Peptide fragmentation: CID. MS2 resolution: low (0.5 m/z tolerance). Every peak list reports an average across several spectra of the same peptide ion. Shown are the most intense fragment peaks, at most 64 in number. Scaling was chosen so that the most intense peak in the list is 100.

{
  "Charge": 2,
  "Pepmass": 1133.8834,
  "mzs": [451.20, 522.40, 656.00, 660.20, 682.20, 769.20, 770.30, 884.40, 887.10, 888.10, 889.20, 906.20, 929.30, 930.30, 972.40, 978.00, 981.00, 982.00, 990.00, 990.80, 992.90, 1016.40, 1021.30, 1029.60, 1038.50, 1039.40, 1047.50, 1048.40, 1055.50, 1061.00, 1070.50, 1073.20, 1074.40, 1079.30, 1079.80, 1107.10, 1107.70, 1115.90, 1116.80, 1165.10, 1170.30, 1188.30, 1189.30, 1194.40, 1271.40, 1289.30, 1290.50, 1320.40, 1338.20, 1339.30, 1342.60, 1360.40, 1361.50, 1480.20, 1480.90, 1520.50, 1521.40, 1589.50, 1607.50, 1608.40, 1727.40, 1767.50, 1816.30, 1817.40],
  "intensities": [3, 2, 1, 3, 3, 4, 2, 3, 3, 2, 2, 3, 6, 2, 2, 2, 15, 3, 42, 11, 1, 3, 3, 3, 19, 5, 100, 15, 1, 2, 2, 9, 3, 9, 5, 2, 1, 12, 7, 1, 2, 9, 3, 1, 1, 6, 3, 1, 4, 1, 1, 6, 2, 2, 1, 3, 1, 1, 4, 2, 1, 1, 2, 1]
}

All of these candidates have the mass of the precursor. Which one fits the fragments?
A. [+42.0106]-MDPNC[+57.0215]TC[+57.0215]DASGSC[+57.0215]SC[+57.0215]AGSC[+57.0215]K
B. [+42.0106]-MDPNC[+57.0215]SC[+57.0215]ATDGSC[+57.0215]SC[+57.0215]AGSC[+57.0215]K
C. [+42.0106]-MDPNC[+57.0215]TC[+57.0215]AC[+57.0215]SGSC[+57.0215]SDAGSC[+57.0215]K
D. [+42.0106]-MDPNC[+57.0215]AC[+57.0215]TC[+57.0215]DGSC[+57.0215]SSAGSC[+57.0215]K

B, peptide [+42.0106]-MDPNC[+57.0215]SC[+57.0215]ATDGSC[+57.0215]SC[+57.0215]AGSC[+57.0215]K. Tally of matched b and y ions: 17 for A, 22 for B, 10 for C and 11 for D.

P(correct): 0.99
Identified fragments:
y4: 451.20
y6: 682.20
y7: 769.20
y8: 929.30
y9: 1016.40
y10: 1073.20
y11: 1188.30
y12: 1289.30
y13: 1360.40
y14: 1520.50
y15: 1607.50
y16²⁺: 884.40
y18²⁺: 990.00
y19²⁺: 1047.50
b5: 660.20
b9: 1079.30
y11-H2O: 1170.30
y12-H2O: 1271.40
y15-H2O: 1589.50
y18-H2O²⁺: 981.00
y19-H2O²⁺: 1038.50
b7-H2O: 889.20
b12-H2O: 1320.40
y7+i: 770.30
y8+i: 930.30
y11+i: 1189.30
y12+i: 1290.50
y13+i: 1361.50
y14+i: 1521.40
y15+i: 1608.40